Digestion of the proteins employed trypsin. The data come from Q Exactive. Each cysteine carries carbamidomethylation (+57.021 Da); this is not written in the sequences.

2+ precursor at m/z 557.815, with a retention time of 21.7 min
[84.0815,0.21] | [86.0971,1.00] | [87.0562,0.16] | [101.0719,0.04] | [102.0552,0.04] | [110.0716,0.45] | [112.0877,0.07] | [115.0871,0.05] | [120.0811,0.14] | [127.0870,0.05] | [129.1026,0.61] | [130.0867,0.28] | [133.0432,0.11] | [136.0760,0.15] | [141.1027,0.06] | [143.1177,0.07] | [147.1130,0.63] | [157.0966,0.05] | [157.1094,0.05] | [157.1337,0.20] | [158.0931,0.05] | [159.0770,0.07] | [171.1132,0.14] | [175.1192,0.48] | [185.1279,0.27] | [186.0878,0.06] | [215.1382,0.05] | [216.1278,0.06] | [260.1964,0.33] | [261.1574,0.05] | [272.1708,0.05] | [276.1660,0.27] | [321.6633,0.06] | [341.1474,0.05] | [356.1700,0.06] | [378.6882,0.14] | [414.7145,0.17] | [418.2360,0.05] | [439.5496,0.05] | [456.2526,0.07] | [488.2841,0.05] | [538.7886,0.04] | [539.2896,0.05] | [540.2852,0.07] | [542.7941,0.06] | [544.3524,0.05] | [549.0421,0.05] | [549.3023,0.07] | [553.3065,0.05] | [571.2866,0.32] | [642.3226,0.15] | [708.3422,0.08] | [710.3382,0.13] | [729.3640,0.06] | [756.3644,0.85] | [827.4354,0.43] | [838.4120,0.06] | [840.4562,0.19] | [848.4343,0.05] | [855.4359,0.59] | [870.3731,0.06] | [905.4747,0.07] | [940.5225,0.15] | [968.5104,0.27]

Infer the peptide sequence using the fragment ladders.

Precursor neutral mass is 1113.615 Da (m/z 557.815, charge state 2+).

Reading from the C-terminal end, the y series starts at water plus a proton (19.018):
y1 147.1130: +128.0952 = K
y2 260.1964: +113.0834 = L/I
y 544.3524: +284.1560 = maybe Q + R; order not shown
Subtract the last y ion from the whole peptide (MH+): 570.27 = a stretch of undetermined residues

b series, read from the N-terminus, starting from a proton (1.007):
b 456.2526: +455.2453 = a stretch of undetermined residues
b 571.2866: +115.0340 = D
b 642.3226: +71.0360 = A
b 756.3644: +114.0418 = N
b 855.4359: +99.0715 = V
b 968.5104: +113.0745 = L/I
Remaining mass between the last b ion and MH+ - H2O: 128.10 = K

From these steps alone: [gap 455.2453]DANVLK. L stands for leucine or isoleucine, which have the same mass.

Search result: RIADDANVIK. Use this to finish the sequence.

455.2453 Da is RIAD, whose residues add up to 455.249.
Peptide mass: 1113.614 Da (calculated).

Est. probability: 0.99
Assignments: 84.08 is immonium K-NH3 | 86.10 is immonium L/I | 87.06 is immonium N | 112.09 is immonium R-NH3 | 129.10 is y1-H2O | 130.09 is y1-NH3 | 147.11 is y1 | 157.13 is internal IA-CO | 158.09 is internal AN-CO | 185.13 is internal IA | 186.09 is internal AN | 260.20 is y2 | 321.66 is b6(2+) | 378.69 is b7(2+) | 414.71 is y8-NH3(2+) | 456.25 is b4 | 544.35 is y5 | 549.30 is p-NH3(2+) | 571.29 is b5 | 642.32 is b6 | 756.36 is b7 | 827.44 is y8-H2O | 838.41 is b8-NH3 | 855.44 is b8 | 940.52 is y9-H2O | 968.51 is b9